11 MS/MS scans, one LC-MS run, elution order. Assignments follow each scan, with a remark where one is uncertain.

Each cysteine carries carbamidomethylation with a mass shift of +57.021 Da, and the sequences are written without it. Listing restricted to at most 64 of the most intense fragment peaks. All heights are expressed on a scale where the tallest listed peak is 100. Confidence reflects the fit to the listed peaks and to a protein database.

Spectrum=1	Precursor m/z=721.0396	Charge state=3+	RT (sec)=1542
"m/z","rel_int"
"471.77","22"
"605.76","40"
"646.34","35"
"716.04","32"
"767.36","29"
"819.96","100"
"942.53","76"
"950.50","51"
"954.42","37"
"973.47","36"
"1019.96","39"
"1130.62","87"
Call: SSSSSSPIQAVSTPAKPETATK - 60% or other - 40%
What each peak is:
mz,ion
471.77,y9++
646.34,y6
819.96,y16++
942.53,y9
950.50,y19++
1130.62,y11

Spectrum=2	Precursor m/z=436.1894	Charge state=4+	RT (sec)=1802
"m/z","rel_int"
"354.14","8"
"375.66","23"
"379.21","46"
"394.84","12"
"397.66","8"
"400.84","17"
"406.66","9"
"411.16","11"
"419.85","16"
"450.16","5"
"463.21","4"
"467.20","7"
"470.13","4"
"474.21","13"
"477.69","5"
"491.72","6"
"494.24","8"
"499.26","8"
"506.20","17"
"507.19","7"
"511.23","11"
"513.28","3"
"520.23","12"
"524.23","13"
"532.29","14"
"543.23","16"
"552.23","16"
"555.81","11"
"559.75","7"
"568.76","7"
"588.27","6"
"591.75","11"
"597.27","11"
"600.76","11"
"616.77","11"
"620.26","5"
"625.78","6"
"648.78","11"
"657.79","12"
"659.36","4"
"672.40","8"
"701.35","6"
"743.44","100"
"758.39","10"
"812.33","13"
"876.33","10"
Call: GGQGGAGGPGGLGGPM(ox)DFGR plus an aluminium ion in place of three protons (+23.958 Da), site not determined - 30% or other - 70%
What each peak is:
mz,ion
379.21,y3
411.16,b6-NH3
467.20,b7-H2O
520.23,y11-CH4SO++
524.23,b8-H2O
543.23,y11-H2O++
552.23,y11++
568.76,y12-CH4SO++
591.75,y12-H2O++
600.76,y12++
620.26,y13-H2O++
625.78,y14-CH4SO++
648.78,y14-H2O++
657.79,y14++
812.33,y8-CH4SO
876.33,y8

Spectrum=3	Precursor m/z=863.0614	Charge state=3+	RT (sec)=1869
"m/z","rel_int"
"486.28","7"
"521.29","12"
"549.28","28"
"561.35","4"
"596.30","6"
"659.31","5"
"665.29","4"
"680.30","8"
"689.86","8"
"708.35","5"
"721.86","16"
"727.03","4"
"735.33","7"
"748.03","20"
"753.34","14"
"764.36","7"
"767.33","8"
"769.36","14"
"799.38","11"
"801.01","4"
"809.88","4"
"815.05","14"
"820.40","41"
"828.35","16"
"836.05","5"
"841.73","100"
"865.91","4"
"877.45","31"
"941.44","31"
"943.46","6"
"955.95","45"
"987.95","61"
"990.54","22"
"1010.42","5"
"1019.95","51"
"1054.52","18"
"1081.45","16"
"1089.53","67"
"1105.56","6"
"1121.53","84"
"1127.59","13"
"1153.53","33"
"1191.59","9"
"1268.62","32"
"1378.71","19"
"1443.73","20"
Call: SGHPGLPMGCAPM(diox)AHILYDEVM(ox)R - 20% or SGHPGLPM(diox)GCAPMAHILYDEVM(ox)R - 15% or other - 65%
What each peak is for the leading candidate:
mz,ion
549.28,b6
596.30,y9++
665.29,y5
753.34,y12-NH3++
764.36,y6-CH4SO
767.33,b15++
769.36,y20+++
815.05,y21+++
828.35,y6
841.73,precursor-CH4SO+++
877.45,y7-CH4SO
941.44,y7
987.95,y17-CH4SO++
990.54,y8-CH4SO
1019.95,y17++
1054.52,y8
1121.53,y20-CH4SO++
1127.59,y9-CH4SO
1153.53,y20++
1191.59,y9

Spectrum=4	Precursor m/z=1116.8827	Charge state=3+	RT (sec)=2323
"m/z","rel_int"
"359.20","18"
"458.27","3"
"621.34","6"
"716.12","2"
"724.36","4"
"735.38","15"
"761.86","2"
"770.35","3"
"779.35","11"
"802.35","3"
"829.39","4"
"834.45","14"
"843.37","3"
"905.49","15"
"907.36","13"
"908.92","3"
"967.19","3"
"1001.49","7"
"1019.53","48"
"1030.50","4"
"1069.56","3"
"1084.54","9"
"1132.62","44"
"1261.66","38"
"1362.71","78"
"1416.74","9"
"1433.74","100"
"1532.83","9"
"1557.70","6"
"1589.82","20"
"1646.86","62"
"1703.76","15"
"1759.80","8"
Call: SAEYM(ox)THAPLGS(fo)LNSVGGVATEINAVNYVSPR - 40% or SAEYM(ox)THAPLGSLNS(fo)VGGVATEINAVNYVSPR - 40% or other - 20%
What each peak is for the leading candidate:
mz,ion
359.20,y3
458.27,y4
621.34,y5
735.38,y6
802.35,b15++
834.45,y7
843.37,b16-NH3++
905.49,y8
907.36,b8
908.92,b18++
1019.53,y9
1132.62,y10
1261.66,y11
1362.71,y12
1416.74,y13-NH3
1433.74,y13
1532.83,y14
1589.82,y15
1646.86,y16
1759.80,b17

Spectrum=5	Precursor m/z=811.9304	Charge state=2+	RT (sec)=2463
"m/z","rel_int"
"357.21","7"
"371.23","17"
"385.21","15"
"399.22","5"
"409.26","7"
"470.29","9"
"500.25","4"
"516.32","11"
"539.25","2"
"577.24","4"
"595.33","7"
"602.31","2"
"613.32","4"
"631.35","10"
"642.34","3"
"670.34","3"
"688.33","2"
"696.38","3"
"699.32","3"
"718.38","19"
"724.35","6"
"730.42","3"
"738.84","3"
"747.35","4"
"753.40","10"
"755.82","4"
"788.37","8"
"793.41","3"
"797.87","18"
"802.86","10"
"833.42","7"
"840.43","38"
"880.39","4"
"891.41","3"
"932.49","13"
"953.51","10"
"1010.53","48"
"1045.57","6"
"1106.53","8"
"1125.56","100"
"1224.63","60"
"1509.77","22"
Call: IN(deam)GLVDGISGTWYVK - 98%
Error: +6.8 ppm
Residues the ladder does not order: N2-L4, W12-K15
What each peak is:
mz,ion
371.23,a4
399.22,b4
595.33,y4
613.32,b6
642.34,a7
670.34,b7
696.38,y5
753.40,y6
840.43,y7
953.51,y8
1010.53,y9
1125.56,y10
1224.63,y11
1509.77,y14

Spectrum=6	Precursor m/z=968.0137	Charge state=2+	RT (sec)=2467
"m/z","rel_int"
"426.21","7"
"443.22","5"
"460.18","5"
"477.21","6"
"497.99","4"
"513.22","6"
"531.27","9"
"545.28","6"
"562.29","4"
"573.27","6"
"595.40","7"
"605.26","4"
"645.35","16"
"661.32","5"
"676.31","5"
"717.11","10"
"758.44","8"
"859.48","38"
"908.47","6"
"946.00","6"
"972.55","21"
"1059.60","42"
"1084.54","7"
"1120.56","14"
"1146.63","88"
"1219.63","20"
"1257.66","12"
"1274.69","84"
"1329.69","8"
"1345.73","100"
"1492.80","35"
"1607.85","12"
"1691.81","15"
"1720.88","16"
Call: ITGGNFAQSSITINGWLR - 99%
Error: +6.1 ppm
Residues the ladder does not order: I1-T2, G3-N5, N14-R18
What each peak is:
mz,ion
426.21,b5-NH3
443.22,b5
573.27,b6-NH3
645.35,y5
661.32,b7
758.44,y6
859.48,y7
972.55,y8
1059.60,y9
1146.63,y10
1257.66,y11-NH3
1274.69,y11
1345.73,y12
1492.80,y13
1720.88,y16

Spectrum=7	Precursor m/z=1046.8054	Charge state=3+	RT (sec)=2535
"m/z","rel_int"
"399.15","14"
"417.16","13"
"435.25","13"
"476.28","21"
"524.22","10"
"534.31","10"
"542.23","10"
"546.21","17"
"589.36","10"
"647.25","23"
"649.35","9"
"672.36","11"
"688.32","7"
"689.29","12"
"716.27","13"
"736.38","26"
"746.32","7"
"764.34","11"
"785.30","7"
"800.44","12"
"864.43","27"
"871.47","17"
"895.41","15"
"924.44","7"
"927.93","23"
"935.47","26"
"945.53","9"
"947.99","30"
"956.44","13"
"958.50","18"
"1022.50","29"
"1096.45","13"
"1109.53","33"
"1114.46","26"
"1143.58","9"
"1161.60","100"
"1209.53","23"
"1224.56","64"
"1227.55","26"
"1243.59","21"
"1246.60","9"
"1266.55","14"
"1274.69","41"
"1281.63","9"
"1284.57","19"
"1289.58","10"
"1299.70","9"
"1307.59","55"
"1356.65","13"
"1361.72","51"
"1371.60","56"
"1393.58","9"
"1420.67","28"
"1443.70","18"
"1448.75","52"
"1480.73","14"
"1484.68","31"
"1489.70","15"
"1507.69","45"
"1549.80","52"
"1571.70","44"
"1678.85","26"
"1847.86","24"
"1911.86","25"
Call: QMVTTFGMSDIGPWSLM(diox)DSSAQSDVIM(ox)R - 20% or QM(ox)VTTFGMSDIGPWSLM(diox)DSSAQSDVIMR - 5% or QM(ox)VTTFGMSDIGPWSLMDSSAQSDVIM(diox)R - 5% or other - 70%
What each peak is for the leading candidate:
mz,ion
534.31,y4
736.38,y6
800.44,y7-CH4SO
864.43,y7
871.47,y8-CH4SO
935.47,y8
958.50,y9-CH4SO
1022.50,y9
1109.53,y10
1224.56,y11
1289.58,y23++

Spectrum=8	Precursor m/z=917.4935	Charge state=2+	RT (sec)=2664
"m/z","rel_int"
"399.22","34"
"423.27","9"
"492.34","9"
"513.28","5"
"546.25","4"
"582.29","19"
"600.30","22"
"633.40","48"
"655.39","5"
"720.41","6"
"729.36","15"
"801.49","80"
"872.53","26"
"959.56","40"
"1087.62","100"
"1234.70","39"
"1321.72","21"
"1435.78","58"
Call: (fo)-SIGINSFGASAPAPLLYK - 30% or S(fo)IGINSFGASAPAPLLYK - 10% or other - 60%
What each peak is for the leading candidate:
mz,ion
399.22,b4
513.28,b5
582.29,b6-H2O
600.30,b6
633.40,y5
729.36,b7-H2O
801.49,y7
872.53,y8
959.56,y9
1087.62,y11
1234.70,y12
1321.72,y13
1435.78,y14

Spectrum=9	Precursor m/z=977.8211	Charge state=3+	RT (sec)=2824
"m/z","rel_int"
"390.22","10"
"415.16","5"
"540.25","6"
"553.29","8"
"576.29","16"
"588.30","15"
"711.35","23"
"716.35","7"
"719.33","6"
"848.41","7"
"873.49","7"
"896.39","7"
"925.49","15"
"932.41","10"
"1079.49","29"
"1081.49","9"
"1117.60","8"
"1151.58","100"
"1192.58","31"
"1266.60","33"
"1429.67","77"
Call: LVETGESSEFLPLVYDPETISAYWGK isolated at M+1 - 90%
Residues the ladder does not order: L1-S7, S8-E9, P12-V14, P17-E18, T19-I20, S21-A22, W24-K26
What each peak is:
mz,ion
390.22,y3
553.29,y4
576.29,y10++
711.35,y6
716.35,b7
925.49,y8
932.41,b9
1079.49,b10
1151.58,y10
1192.58,b11
1266.60,y11
1429.67,y12

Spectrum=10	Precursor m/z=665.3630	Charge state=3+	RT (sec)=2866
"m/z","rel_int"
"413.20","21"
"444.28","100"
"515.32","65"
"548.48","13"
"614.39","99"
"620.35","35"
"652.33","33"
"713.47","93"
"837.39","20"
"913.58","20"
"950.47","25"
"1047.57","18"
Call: FYNPISDIESLVVAPISK isolated at M+2 - 90%
Protein match: Probable pre-mRNA-splicing factor ATP-dependent RNA helicase DEAH9 (At4g18465, F4JRJ6)
Species: Arabidopsis thaliana
Residues the ladder does not order: F1-D7, S10-L11, P15-K18
What each peak is:
mz,ion
444.28,y4
515.32,y5
614.39,y6
713.47,y7
837.39,b7
913.58,y9
950.47,b8

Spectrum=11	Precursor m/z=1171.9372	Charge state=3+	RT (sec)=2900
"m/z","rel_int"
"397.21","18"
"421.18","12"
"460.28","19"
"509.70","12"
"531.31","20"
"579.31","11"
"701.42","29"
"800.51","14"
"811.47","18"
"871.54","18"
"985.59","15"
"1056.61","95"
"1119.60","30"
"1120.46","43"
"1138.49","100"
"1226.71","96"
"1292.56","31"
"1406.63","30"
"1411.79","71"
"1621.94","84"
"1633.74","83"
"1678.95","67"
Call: T(fo)PGHPENFETPGIEVTTGPLGQGIANAVGLALAEK - 20% or (fo)-TPGHPENFETPGIEVTTGPLGQGIANAVGLALAEK - 10% or other - 70%
What each peak is for the leading candidate:
mz,ion
397.21,internal-PGIE
421.18,b4
460.28,y4
531.31,y5
701.42,y7
800.51,y8
811.47,y17++
871.54,y9
985.59,y10
1056.61,y11
1120.46,b10-H2O
1138.49,b10
1226.71,y13
1292.56,b12
1411.79,y15
1621.94,y17
1633.74,b15
1678.95,y18

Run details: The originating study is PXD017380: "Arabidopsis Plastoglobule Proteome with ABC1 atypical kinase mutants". The sample is from Arabidopsis thaliana. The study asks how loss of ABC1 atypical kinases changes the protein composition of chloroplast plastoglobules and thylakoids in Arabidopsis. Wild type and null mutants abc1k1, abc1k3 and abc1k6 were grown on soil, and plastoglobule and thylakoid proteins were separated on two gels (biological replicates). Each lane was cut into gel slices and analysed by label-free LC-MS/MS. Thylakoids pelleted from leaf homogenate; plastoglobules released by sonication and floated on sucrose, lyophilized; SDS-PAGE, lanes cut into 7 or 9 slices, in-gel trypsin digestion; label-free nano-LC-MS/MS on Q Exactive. The sample: strain: Col-0; time: 2.5 weeks growth; medium: soil, 16 hour photoperiod. The proteins had been digested by trypsin. The instrument used was Q Exactive.